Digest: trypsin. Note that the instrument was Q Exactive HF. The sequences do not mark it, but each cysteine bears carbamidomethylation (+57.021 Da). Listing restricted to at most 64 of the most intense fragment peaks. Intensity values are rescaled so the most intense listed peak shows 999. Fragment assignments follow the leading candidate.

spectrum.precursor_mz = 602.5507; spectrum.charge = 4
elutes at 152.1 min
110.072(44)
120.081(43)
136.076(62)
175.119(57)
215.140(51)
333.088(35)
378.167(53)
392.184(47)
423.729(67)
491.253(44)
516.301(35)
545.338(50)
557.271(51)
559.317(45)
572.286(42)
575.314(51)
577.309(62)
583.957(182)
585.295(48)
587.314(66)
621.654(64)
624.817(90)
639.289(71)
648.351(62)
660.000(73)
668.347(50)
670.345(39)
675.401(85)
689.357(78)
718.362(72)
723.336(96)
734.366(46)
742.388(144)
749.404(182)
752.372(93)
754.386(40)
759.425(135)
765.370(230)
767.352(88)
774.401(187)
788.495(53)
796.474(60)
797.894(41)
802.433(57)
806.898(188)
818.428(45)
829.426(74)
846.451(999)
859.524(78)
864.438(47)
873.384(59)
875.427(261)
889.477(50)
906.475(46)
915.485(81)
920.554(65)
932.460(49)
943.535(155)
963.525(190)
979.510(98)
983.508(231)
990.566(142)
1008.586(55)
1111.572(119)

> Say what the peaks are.
y1 +R at 175.119 | y5 at 577.309 | y6 +A at 648.351 | y7 +T at 749.404 | y8 +P at 846.451 | y8^2+ at 423.729 | y9 +H at 983.508 | y10 +Q at 1111.572 | y13^2+ +MQI at 742.388 | y14^2+ +E at 806.898 | y15^2+ +H at 875.427 | y15^3+ at 583.957 | y16^3+ +L at 621.654 | b3 +DGC at 333.088 | y8-17 at 829.426 | y12-17^2+ at 668.347 | y14-18^2+ at 797.894 | y17-18^2+ at 979.510 | Imm-H at 110.072

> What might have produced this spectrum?
DGCVLLHEMQIQHPTASMIAR 99%

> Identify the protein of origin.
Putative TCP-1 chaperonin (BN1205_009820, B9PVE9, Toxoplasma gondii), residues 57 to 77.

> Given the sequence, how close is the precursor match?
Taking 602.5474 as the calculated m/z, the error equals +5.4 ppm.

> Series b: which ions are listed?
b3.